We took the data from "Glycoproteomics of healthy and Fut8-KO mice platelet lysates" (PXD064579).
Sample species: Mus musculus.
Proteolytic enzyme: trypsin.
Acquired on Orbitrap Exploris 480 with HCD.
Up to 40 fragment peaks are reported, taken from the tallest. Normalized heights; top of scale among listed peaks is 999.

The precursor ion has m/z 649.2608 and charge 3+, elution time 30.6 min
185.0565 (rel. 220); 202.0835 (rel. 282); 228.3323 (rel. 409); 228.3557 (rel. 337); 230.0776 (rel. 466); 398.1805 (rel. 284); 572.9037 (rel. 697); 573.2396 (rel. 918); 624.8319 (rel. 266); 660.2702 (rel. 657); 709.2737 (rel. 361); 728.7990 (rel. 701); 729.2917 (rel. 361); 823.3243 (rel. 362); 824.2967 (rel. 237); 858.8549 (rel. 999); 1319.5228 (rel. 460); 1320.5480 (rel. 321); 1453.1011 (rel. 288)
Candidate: NDPYHPDHFNC[Carbamidomethyl]ANC[Carbamidomethyl]GK 90%
Formula: C81H112N26O27S2
Precursor mass error: -1.3 ppm
Matched intensity: 72%
Bonds covered: 5 of 15
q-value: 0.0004
Protein's organism: Mus musculus
Measured neutral mass: 1944.761 Da
Order not fixed by the main ion series: N1-D2, P3-Y4, P6-F9, C11-K16
Fragment matches: y_14(2+) at 858.8549, y_14(3+) iso1 at 573.2396, y_12(2+) at 728.7990, y_14(3+) at 572.9037, y_11(2+) at 660.2702, b_2 at 230.0776, y_11 at 1319.5228, y_7 at 823.3243, y_6 at 709.2737, internal-PYH at 398.1805, a_2 at 202.0835